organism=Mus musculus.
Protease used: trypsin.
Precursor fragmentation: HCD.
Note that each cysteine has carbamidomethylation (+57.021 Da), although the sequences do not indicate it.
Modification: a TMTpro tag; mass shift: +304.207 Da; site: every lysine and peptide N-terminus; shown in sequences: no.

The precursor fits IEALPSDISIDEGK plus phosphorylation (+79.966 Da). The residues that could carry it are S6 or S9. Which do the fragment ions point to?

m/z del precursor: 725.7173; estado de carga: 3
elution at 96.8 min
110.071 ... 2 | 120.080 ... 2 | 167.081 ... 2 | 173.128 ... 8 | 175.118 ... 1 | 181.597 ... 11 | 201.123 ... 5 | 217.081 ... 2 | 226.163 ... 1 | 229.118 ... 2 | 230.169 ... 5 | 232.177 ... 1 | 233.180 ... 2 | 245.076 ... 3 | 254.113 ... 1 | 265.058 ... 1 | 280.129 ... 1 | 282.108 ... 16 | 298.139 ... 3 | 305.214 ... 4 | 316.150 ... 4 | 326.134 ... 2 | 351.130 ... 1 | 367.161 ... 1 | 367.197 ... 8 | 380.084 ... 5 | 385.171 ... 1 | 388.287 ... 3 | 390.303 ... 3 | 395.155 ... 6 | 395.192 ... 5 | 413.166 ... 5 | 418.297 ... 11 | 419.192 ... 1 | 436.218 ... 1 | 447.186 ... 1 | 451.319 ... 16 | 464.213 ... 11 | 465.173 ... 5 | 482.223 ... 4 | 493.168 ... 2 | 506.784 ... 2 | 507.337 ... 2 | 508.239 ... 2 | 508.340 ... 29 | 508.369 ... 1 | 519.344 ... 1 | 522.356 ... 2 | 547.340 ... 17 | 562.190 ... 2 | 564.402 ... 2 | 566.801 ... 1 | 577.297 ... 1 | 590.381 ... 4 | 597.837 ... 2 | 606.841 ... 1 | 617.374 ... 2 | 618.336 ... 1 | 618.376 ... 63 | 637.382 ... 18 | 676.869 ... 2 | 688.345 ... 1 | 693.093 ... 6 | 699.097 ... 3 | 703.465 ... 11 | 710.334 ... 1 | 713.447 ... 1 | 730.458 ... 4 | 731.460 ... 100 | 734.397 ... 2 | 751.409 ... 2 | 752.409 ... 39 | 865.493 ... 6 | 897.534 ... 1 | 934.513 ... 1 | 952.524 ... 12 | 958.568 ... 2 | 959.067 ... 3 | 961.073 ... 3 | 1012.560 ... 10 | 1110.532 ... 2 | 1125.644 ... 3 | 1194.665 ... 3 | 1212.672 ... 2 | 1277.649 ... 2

The position is S6, as in IEALPS[Phospho]DISIDEGK. The fragment evidence, y6 at 952.524 and b7 at 1110.532, agrees with S6 but not with S9.

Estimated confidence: 99%
Ions assigned:
mz,ion
173.128,int IS-CO
201.123,int IS
217.081,int DE-CO
226.163,y1++
229.118,int DI
245.076,int DE
265.058,int PS[Phospho]
298.139,int DIS-H2O
305.214,whole tag
316.150,int DIS
380.084,int PS[Phospho]D
390.303,a1
418.297,b1
451.319,y1
493.168,int LPS[Phospho]D
508.340,y2
519.344,a2
547.340,b2
590.381,a3
618.376,b3
637.382,y3
703.465,a4
713.447,b4-H2O
731.460,b4
734.397,y4-H2O
752.409,y4
865.493,y5
897.534,b6-H3PO4
934.513,y6-H2O
952.524,y6
1012.560,b7-H3PO4
1110.532,b7
1125.644,b8-H3PO4
1212.672,b9-H3PO4